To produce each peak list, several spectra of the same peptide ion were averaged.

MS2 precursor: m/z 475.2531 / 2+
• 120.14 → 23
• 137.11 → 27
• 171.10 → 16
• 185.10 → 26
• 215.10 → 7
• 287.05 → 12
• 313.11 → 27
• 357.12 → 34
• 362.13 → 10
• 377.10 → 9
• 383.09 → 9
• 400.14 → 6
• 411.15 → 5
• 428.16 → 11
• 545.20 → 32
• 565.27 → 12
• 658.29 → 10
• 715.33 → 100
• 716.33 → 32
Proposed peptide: YAGIDVPSK
Confidence: confident
Other possibilities: none close
Mods: none | Elemental formula: C43H68N10O14 | Calculated mass: 948.4916 Da | Matched intensity: 44% | Bonds covered: 3 of 8
Peaks accounted for:
y3-H2O	313.11
a4	377.10
y5	545.20
y6	658.29
y7	715.33

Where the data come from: The analysed material came from Zea mays. Fragmentation used: HCD. Low-resolution MS/MS; allow 0.5 m/z on fragment masses.